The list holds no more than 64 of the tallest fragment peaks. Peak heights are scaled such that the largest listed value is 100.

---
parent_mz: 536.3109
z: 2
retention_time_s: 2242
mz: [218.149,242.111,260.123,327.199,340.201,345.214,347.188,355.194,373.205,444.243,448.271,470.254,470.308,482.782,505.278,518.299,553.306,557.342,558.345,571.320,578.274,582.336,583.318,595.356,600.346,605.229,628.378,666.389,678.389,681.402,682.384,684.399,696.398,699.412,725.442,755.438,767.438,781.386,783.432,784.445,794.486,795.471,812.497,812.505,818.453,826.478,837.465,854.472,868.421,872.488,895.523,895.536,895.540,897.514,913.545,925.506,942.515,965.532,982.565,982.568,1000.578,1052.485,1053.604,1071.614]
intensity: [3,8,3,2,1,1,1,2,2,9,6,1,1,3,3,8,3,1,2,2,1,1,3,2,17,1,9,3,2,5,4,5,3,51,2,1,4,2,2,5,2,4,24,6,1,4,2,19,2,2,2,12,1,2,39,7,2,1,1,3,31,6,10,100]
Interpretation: ASTIVRPEAK (confidence 99%)
PTMs: none | Elemental formula: C46H82N14O15 | Precursor error: -1.1 ppm | Cleavages seen: 9 of 9 | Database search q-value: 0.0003 | Measured neutral mass: 1070.607 Da | Specificity: one end was not made by the enzyme | Residues the ladder does not order: none
Annotated peaks: 218.15 = y2, 242.11 = b3-H2O, 260.12 = b3, 345.21 = a4, 347.19 = y3, 355.19 = b4-H2O, 373.21 = b4, 444.24 = y4, 448.27 = y8-H2O 2+, 470.31 = int TIVR, 582.34 = y5-H2O, 583.32 = y5-NH3, 600.35 = y5, 628.38 = b6, 681.40 = y6-H2O, 682.38 = y6-NH3, 699.41 = y6, 794.49 = y7-H2O, 795.47 = y7-NH3, 812.50 = y7, 826.48 = a8, 854.47 = b8, 895.54 = y8-H2O, 897.51 = a9, 913.55 = y8, 925.51 = b9, 982.57 = y9-H2O, 1000.58 = y9, 1071.61 = prec

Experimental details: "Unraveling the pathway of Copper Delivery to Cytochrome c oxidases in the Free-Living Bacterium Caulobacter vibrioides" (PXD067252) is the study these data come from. Species sampled: Caulobacter vibrioides NA1000. Sample details: strain: NA1000; material: whole cells. Proteins were proteolysed with trypsin. Instrument of acquisition: timsTOF Pro.